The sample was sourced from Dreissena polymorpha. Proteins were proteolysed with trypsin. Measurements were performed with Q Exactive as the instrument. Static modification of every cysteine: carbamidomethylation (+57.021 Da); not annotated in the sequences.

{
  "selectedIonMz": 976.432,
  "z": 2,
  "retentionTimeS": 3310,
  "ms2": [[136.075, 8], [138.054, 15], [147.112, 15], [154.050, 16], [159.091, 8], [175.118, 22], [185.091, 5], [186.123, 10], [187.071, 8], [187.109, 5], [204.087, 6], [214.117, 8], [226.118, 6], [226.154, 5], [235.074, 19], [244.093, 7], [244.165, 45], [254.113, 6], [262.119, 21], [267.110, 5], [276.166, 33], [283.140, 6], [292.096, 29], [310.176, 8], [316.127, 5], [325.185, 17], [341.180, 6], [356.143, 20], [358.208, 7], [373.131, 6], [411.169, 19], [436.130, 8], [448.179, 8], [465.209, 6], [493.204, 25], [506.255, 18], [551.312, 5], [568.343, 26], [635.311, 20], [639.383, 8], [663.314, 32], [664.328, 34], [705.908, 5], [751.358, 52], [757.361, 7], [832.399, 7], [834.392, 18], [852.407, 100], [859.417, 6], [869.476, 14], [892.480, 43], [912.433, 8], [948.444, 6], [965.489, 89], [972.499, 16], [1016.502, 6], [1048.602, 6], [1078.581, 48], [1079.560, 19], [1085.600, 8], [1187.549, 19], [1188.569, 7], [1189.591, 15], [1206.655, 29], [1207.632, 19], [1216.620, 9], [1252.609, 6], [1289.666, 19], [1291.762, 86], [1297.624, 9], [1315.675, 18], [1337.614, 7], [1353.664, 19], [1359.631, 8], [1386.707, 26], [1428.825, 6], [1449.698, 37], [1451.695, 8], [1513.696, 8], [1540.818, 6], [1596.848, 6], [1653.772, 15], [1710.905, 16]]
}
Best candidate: SM[Oxidation]GFCM[Oxidation]QLLTSGTTETR, probability 99%
Chemical formula: C78H130N22O30S3; Precursor neutral mass: 1950.849 Da; Order taken from the database: S1-M2, M6-Q7, G12-T13, T14-E15
Peak labels:
175.118 y_1
235.074 b_2
276.166 y_2
292.096 b_3
436.130 internal CM[Oxidation]Q
506.255 y_4
664.328 y_6
751.358 y_7
757.361 y_13²⁺
834.392 y_8-H2O
852.407 y_8
965.489 y_9
1078.581 y_10
1189.591 y_11-NH3
1289.666 y_12-CH4SO
1353.664 y_12
1449.698 y_13-CH4SO
1513.696 y_13